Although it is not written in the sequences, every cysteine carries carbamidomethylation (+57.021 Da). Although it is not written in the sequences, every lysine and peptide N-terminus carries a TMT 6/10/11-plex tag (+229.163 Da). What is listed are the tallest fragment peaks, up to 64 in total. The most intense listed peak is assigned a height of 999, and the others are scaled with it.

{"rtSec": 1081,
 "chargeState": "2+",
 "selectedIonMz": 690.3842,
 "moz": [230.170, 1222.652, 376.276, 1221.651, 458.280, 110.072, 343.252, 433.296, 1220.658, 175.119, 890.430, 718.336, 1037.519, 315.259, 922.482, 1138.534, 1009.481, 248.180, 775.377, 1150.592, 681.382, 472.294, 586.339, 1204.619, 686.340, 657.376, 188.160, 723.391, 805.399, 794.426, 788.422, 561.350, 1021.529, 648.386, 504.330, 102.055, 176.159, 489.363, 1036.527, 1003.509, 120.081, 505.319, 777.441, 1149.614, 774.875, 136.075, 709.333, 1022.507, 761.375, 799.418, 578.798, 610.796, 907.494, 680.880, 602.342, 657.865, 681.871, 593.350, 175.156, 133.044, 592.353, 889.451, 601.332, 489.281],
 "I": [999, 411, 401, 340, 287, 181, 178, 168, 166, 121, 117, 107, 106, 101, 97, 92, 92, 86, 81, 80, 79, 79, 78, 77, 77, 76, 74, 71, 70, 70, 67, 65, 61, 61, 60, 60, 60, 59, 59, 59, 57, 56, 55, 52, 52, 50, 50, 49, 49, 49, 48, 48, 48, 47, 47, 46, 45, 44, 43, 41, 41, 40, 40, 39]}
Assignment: IN(+0.98)QAMSEK
Estimated confidence: confident, 99%
Formula: C53[13C]8H104N12[15N]2O19S; Calculated mass: 1378.7532 Da; Matched intensity: 42%; Backbone bonds with an ion: 7 of 7; Precursor neutral mass: 1378.754 Da; Stretches of unproven order: none
Annotation: 230.17 -> intact tag, 376.28 -> y1, 458.28 -> b2, 343.25 -> b1, 1037.52 -> y7, 315.26 -> a1, 922.48 -> y6, 681.38 -> precursor-H2O(2+), 586.34 -> b3, 657.38 -> b4, 723.39 -> y4, 794.43 -> y5, 788.42 -> b5, 102.06 -> E immonium, 505.32 -> y2, 681.87 -> precursor-NH3(2+), 592.35 -> y3

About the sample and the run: The biological material was derived from Gallus gallus. Sample details: strain: specific-pathogen-free chicken; material: bursa of Fabricius; fraction: 8. Enzyme used for proteolysis: trypsin. Peptides were fragmented with HCD and the spectra were recorded on Q Exactive Plus.